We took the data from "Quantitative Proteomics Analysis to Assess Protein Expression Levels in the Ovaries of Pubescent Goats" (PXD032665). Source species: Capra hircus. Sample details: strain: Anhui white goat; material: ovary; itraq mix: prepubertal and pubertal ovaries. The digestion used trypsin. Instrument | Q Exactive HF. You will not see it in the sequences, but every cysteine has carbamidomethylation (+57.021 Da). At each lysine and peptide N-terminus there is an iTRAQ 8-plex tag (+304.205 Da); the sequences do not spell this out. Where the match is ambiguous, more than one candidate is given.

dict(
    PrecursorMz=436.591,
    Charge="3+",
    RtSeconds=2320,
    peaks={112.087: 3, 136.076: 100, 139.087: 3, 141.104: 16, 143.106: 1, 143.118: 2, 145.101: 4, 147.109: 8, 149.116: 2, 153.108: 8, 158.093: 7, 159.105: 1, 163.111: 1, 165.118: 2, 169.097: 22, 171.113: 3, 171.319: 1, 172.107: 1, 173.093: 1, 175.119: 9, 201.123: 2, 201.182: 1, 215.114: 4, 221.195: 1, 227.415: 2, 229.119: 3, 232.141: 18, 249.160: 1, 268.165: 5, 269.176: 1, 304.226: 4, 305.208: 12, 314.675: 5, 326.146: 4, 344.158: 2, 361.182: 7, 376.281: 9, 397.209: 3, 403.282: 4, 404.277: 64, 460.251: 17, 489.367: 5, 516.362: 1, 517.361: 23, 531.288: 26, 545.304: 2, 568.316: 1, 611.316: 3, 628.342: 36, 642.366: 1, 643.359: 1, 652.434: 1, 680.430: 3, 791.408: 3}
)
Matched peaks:
y1	175.119
y2	232.141
y3	361.182
y4	460.251
y5	531.288
y6	628.342
y6(2+)	314.675
y7	791.408
b1	404.277
b2	517.361
b3	680.430
y1-NH3	158.093
y2-NH3	215.114
y3-NH3	344.158
y6-NH3	611.316
a2	489.367
a3	652.434
PA-CO internal	141.104
AV-CO internal	143.118
PA internal	169.097
AV internal	171.113
VE-CO internal	201.123
VE internal	229.119
PAV internal	268.165
PAVE internal	397.209
immonium R-NH3	112.087
immonium Y	136.076
First choice: VLYPAVEGR
Reliability: secure
Mods: only the fixed ones
Theoretical neutral mass: 1306.7552 Da
Cleavages seen: 8 of 8
Precursor neutral mass: 1306.751 Da